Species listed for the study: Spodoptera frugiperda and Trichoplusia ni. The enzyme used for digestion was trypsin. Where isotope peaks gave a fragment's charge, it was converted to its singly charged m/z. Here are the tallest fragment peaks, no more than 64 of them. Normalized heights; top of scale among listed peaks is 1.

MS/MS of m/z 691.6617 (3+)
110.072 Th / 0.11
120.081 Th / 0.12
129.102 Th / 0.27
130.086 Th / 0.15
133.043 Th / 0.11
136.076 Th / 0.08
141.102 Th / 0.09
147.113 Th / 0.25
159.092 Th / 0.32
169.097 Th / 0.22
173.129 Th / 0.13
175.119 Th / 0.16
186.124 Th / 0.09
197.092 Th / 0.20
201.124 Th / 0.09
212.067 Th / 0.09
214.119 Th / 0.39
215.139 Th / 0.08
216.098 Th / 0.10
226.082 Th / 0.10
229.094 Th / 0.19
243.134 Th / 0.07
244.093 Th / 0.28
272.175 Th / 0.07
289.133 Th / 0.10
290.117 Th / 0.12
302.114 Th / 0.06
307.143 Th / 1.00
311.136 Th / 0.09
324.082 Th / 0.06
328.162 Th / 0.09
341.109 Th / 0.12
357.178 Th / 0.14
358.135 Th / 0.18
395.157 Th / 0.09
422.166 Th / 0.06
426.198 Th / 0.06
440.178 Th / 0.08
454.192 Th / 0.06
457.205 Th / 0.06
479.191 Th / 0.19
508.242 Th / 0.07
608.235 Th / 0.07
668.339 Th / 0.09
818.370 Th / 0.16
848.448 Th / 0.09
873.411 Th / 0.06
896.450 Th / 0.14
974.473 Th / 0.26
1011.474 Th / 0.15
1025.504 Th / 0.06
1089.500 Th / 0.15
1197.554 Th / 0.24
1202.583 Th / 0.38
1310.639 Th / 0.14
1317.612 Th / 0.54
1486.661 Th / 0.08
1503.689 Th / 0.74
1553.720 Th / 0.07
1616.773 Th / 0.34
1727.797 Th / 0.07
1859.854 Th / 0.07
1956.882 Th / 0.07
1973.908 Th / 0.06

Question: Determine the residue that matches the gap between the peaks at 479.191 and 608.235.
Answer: Measured gap 129.044 versus residue mass 129.043: a match to glutamate (E).

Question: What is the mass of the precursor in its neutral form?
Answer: It comes to 2071.963 Da, via (m/z − 1.00728) × 3.

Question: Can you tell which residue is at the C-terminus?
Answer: K (lysine).

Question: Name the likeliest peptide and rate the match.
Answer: VNNELWDLDRPLEGDC[Carbamidomethyl]K
P(correct): 99%

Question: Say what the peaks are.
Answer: y(1)-H2O 129.102, y(1)-NH3 130.086, imm. C(cam) 133.043, y(1) 147.113, imm. W 159.092, a(2) 186.124, b(2)-NH3 197.092, b(2) 214.119, int. EL-CO 215.139, int. NE-CO 216.098, int. NE-H2O 226.082, int. NN 229.094, int. EL 243.134, int. NE 244.093, y(2)-H2O 289.133, y(2)-NH3 290.117, int. WD 302.114, y(2) 307.143, b(3)-NH3 311.136, b(3) 328.162, int. NEL 357.178, int. NNE 358.135, y(3) 422.166, b(4)-NH3 440.178, b(4) 457.205, y(4) 479.191, y(5) 608.235, y(7) 818.370, y(14)++ 873.411, y(8) 974.473, y(9) 1089.500, y(10) 1202.583, y(11) 1317.612, y(12)-NH3 1486.661, y(12) 1503.689, y(13) 1616.773, y(14)-H2O 1727.797, y(15) 1859.854, y(16)-NH3 1956.882, y(16) 1973.908

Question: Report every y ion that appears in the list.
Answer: y1, y2, y3, y4, y5, y7, y8, y9, y10, y11, y12, y13, y14, y15 and y16.

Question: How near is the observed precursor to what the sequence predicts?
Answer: Calculated m/z: 691.6617; error: 0.0 ppm.

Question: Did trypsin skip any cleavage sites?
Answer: Zero.